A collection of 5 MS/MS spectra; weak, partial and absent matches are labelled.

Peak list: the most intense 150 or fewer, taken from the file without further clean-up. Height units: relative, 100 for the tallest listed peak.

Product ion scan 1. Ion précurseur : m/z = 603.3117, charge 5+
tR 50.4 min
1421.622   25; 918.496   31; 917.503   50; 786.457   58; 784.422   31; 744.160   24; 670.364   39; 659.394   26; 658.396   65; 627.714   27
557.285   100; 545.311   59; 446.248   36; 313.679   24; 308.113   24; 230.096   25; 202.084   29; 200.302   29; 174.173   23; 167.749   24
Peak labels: 557.29 = b6; 658.40 = y5; 545.31 = y4; 786.46 = y6; 917.50 = y7; 670.36 = b7; 784.42 = b8; 202.08 = internal-NS; 659.39 = y5+i
Match: RSAGGQLNSSGPSASQLQQLQMQLQLER
Reliability: 0.60
Close rivals: none close

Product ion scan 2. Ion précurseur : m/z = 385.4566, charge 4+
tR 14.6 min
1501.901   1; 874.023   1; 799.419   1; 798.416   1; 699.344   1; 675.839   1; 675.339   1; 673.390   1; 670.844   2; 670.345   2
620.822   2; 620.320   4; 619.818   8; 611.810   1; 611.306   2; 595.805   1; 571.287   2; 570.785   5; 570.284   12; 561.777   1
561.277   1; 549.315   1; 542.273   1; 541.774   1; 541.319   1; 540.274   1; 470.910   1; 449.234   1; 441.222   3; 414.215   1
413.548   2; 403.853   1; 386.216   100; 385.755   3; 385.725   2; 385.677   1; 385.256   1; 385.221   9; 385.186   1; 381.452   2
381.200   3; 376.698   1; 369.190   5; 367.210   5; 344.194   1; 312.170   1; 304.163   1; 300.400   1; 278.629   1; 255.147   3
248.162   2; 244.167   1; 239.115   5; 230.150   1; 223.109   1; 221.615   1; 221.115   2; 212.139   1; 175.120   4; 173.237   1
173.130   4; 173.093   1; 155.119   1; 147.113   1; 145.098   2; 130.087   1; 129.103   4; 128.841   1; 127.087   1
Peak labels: 570.28 = y9^2; 619.82 = y10^2; 570.79 = y9^2+i; 175.12 = y1; 620.32 = y10^2+i; 381.20 = precursor-NH3^4; 441.22 = y3; 381.45 = precursor-NH3^4+i; 145.10 = internal-AT-CO; 670.35 = y11^2; 571.29 = y9^2+2i; 413.55 = y10^3; 221.12 = y3^2; 670.84 = y11^2+i; 611.31 = y10-NH3^2; 620.82 = y10^2+2i; 304.16 = y2; 173.09 = internal-AT; 611.81 = y10-NH3^2+i; 561.78 = y9-NH3^2; 542.27 = y8^2+i; 414.22 = internal-RQE; 561.28 = y9-H2O^2; 541.77 = y8^2; 470.91 = y12^3; 278.63 = y4^2; 221.62 = y3^2+i
Match: KATVGLRQEDHER
Reliability: 0.99
Close rivals: none close

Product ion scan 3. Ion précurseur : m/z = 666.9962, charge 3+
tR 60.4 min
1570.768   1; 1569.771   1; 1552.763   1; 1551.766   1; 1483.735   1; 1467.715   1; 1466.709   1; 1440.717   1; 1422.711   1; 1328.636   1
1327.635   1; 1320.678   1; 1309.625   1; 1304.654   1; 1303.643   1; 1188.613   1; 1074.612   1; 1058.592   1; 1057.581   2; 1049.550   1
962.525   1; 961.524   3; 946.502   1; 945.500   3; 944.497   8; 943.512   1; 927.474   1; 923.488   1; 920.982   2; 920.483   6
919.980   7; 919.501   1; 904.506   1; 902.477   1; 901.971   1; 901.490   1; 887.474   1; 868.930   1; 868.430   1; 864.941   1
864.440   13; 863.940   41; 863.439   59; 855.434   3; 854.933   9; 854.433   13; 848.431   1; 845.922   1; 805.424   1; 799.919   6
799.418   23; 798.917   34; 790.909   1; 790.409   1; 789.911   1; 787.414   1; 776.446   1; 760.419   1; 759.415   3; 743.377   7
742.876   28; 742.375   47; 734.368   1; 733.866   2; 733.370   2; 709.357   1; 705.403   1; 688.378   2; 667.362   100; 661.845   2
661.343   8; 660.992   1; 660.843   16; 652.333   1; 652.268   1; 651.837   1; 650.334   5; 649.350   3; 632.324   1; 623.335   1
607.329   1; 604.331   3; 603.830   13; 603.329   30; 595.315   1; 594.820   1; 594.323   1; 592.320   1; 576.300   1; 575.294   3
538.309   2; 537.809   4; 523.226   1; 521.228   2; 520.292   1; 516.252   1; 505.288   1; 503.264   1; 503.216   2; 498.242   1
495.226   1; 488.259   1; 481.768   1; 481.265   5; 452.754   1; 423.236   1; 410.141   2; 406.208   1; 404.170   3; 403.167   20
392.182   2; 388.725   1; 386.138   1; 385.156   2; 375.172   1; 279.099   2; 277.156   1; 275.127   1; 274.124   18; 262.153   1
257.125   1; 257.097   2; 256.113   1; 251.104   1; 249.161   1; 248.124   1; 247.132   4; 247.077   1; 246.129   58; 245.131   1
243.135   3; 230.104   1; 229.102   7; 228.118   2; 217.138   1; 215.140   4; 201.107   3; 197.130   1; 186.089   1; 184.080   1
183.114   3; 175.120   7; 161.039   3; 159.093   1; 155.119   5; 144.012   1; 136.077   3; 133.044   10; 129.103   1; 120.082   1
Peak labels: 863.44 = y15^2; 246.13 = a2; 742.38 = y13^2; 863.94 = y15^2+i; 798.92 = y14^2; 603.33 = y11^2; 742.88 = y13^2+i; 799.42 = y14^2+i; 403.17 = b3; 274.12 = b2; 660.84 = y12^2; 864.44 = y15^2+2i; 603.83 = y11^2+i; 854.43 = y15-H2O^2; 133.04 = a1; 854.93 = y15-H2O^2+i; 661.34 = y12^2+i; 944.50 = y9-NH3; 175.12 = y1; 743.38 = y13^2+2i; 919.98 = y16^2; 920.48 = y16^2+i; 799.92 = y14^2+2i; 481.27 = y9^2; 247.13 = a2+i; 537.81 = y10^2; 215.14 = internal-LE-CO; 961.52 = y9; 243.14 = internal-LE; 855.43 = y15-H2O^2+2i; 136.08 = Y immonium; 575.29 = y5-NH3; 604.33 = y11^2+2i; 945.50 = y9-NH3+i; 759.42 = y7-NH3; 404.17 = b3+i; 279.10 = internal-YD; 410.14 = internal-YDM; 920.98 = y16^2+2i; 1057.58 = y10-NH3; 392.18 = internal-IYD; 521.23 = internal-EIYD; 688.38 = y6-NH3; 733.87 = y13-NH3^2; 385.16 = b3-H2O; 733.37 = y13-H2O^2; 538.31 = y10^2+i; 661.85 = y12^2+2i; 660.99 = precursor-H2O^3; 488.26 = y4-NH3; 592.32 = y5; 481.77 = y9^2+i; 789.91 = y14-H2O^2; 887.47 = y8-NH3; 1303.64 = y12-NH3; 275.13 = b2+i; 217.14 = internal-MI-CO; 594.32 = y11-H2O^2; 516.25 = b4; 790.41 = y14-H2O^2+i; 245.13 = internal-MI; 523.23 = internal-IYDM; 594.82 = y11-H2O^2+i; 776.45 = y7; 962.53 = y9+i; 375.17 = a3; 705.40 = y6; 249.16 = internal-IY-CO; 1466.71 = y13-NH3; 1188.61 = y11-NH3; 652.33 = y12-NH3^2; 1074.61 = y10; 247.08 = internal-DM; 760.42 = y7-NH3+i; 1058.59 = y10-NH3+i; 256.11 = b2-H2O; 904.51 = y8; 790.91 = y14-H2O^2+2i; 388.73 = y7^2; 576.30 = y5-NH3+i; 1304.65 = y12-NH3+i; 651.84 = y12-H2O^2; 734.37 = y13-NH3^2+i; 1320.68 = y12; 946.50 = y9-NH3+2i; 943.51 = y9-H2O; 505.29 = y4; 251.10 = internal-YD-CO; 186.09 = internal-GQ; 498.24 = b4-H2O; 452.75 = y8^2; 1467.72 = y13-NH3+i; 1483.74 = y13; 864.94 = y15^2+3i; 277.16 = internal-IY; 257.13 = internal-GQA
Match: C[Carbamidomethyl]LEIYDMIGQAISSSRR
Reliability: 0.99
Close rivals: none close

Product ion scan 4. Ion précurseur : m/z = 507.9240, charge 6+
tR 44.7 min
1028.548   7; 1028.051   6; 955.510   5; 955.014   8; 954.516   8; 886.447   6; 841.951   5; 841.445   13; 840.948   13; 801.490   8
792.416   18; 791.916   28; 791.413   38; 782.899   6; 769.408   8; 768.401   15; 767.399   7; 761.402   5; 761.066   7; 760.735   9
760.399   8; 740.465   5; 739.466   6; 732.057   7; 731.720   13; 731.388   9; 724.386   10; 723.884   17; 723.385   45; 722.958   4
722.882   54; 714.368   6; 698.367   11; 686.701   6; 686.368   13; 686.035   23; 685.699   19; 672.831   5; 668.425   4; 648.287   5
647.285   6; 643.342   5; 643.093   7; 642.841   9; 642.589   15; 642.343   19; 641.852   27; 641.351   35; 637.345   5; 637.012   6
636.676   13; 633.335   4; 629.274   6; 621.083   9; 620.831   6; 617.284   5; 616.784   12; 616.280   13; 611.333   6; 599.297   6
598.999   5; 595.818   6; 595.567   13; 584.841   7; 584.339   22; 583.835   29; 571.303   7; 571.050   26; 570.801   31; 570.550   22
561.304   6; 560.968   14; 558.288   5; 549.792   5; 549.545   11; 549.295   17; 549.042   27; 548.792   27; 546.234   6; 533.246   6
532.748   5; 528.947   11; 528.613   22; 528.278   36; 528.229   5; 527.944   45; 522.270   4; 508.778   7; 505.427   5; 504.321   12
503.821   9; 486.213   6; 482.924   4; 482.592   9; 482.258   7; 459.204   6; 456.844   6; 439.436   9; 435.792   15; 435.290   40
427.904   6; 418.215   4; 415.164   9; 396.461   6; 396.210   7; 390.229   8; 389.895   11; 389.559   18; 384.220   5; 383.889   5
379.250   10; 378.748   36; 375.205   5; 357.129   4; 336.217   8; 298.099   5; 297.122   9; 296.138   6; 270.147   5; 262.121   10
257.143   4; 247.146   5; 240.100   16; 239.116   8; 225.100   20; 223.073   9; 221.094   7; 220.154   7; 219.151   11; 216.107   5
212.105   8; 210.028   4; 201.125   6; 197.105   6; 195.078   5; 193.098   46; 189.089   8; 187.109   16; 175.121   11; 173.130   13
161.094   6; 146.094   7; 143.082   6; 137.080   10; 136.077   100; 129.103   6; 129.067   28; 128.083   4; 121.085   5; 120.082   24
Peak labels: 136.08 = Y immonium; 722.88 = y12^2; 193.10 = internal-GY-CO; 723.39 = y12^2+i; 527.94 = y13^3; 435.29 = y8^2; 791.41 = y13^2; 528.28 = y13^3+i; 378.75 = y7^2; 641.35 = y11^2; 583.84 = y10^2; 791.92 = y13^2+i; 641.85 = y11^2+i; 120.08 = F immonium; 686.04 = y17^3+i; 584.34 = y10^2+i; 528.61 = y13^3+2i; 225.10 = internal-SH; 685.70 = y17^3; 792.42 = y13^2+2i; 389.56 = y10^3; 723.88 = y12^2+2i; 240.10 = b2-NH3; 187.11 = internal-VS; 435.79 = y8^2+i; 560.97 = y14^3; 686.37 = y17^3+2i; 731.72 = y18^3+i; 636.68 = y16^3; 840.95 = y14^2; 841.45 = y14^2+i; 616.28 = b11-H2O^2; 173.13 = internal-TV-CO; 616.78 = b11-H2O^2+i; 389.90 = y10^3+i; 528.95 = y13^3+3i; 175.12 = y1; 379.25 = y7^2+i; 262.12 = internal-FN; 137.08 = Y immonium+i; 724.39 = y12^2+3i; 297.12 = b3-NH3; 731.39 = y18^3; 482.59 = y12^3+i; 503.82 = y9^2; 760.74 = y19^3+i; 189.09 = internal-ST; 954.52 = y16^2; 336.22 = y9^3; 955.01 = y16^2+i; 760.40 = y19^3; 390.23 = y10^3+2i; 239.12 = b2-H2O; 1028.55 = y17^2+i; 584.84 = y10^2+2i; 482.26 = y12^3; 761.07 = y19^3+2i; 221.09 = internal-GY; 732.06 = y18^3+2i; 427.90 = y11^3; 459.20 = b4-H2O; 637.01 = y16^3+i; 714.37 = y12-NH3^2; 647.29 = b6-H2O; 686.70 = y17^3+3i; 296.14 = b3-H2O; 161.09 = internal-ST-CO; 197.11 = internal-SH-CO; 739.47 = y7-NH3; 546.23 = b5-H2O; 143.08 = internal-AA; 782.90 = y13-NH3^2; 561.30 = y14^3+i; 486.21 = b9-NH3^2; 201.13 = internal-TV; 1028.05 = y17^2; 637.35 = y16^3+2i; 841.95 = y14^2+2i; 648.29 = b6-H2O+i; 617.28 = b11-H2O^2+2i; 375.21 = internal-FNI; 121.09 = F immonium+i; 672.83 = b12-H2O^2; 955.51 = y16^2+2i; 761.40 = y19^3+3i; 740.47 = y7-NH3+i; 298.10 = internal-C[Carbamidomethyl]H; 482.92 = y12^3+2i; 668.43 = y6-NH3
Match: QQGYSTVSHFNIVHYDC[Carbamidomethyl]HLAAVRLAR
Reliability: 0.99
Close rivals: none close

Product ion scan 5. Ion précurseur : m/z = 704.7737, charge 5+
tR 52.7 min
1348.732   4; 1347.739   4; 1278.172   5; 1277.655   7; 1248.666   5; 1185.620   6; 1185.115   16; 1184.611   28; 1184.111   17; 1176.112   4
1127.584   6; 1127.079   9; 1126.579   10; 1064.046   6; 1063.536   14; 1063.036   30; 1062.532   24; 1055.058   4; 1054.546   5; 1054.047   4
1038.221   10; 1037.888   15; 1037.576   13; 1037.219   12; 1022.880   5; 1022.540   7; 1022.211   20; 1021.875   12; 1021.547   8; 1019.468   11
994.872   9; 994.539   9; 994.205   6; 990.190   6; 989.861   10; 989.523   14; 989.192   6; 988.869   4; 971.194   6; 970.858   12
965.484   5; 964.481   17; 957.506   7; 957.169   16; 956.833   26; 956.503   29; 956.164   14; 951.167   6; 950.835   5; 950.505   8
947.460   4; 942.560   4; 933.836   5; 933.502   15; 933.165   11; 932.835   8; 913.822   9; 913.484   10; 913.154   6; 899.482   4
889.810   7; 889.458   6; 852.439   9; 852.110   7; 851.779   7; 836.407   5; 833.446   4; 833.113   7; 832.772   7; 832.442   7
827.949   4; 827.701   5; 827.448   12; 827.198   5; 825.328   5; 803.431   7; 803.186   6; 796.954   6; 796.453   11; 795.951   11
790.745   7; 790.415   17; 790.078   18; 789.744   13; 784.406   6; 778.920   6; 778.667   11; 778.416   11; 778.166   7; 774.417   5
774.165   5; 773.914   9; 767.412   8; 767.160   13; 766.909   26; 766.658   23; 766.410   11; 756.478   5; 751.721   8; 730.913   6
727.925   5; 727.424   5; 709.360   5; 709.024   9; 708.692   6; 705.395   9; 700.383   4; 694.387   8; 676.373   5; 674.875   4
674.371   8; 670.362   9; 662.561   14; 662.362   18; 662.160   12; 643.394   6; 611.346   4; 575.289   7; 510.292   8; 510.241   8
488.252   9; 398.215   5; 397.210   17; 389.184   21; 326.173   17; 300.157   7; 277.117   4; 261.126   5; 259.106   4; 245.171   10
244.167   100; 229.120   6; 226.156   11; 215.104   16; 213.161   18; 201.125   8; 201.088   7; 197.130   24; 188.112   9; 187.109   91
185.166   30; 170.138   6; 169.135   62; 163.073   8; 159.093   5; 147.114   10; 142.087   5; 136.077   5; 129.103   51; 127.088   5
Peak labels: 244.17 = y2; 187.11 = a2; 129.10 = y1-H2O; 1184.61 = y19^2+i; 790.08 = y19^3+i; 397.21 = internal-PVEA; 1184.11 = y19^2; 790.42 = y19^3+2i; 326.17 = internal-PVE; 215.10 = b2; 1185.12 = y19^2+2i; 933.50 = y23^3+2i; 789.74 = y19^3; 1037.22 = y26^3; 795.95 = y13^2; 796.45 = y13^2+i; 933.17 = y23^3+i; 226.16 = y2-H2O; 1126.58 = y18-H2O^2; 245.17 = y2+i; 147.11 = y1; 994.54 = y25^3+i; 994.87 = y25^3+2i; 1127.08 = y18-H2O^2+i; 188.11 = a2+i; 932.84 = y23^3; 510.29 = internal-PVEAL; 832.44 = y20^3; 790.75 = y19^3+3i; 300.16 = internal-VEA; 832.77 = y20^3+i; 833.11 = y20^3+2i; 994.21 = y25^3; 1127.58 = y18-H2O^2+2i; 796.95 = y13^2+2i; 643.39 = y5; 1185.62 = y19^2+3i; 933.84 = y23^3+3i; 727.93 = y12^2+i; 727.42 = y12^2; 1054.55 = y17^2+i; 756.48 = y6; 136.08 = Y immonium; 159.09 = W immonium; 398.22 = internal-PVEA+i; 611.35 = internal-PVEALT; 942.56 = y7; 1054.05 = y17^2; 833.45 = y20^3+3i
Match: DVPVEALTTVKPYC[Carbamidomethyl]NEIHAQAQLWLKRDPK
Reliability: 0.99
Close rivals: none close

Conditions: Digest: trypsin. The fragmentation method was HCD, and the measurements were made on Orbitrap Exploris 480.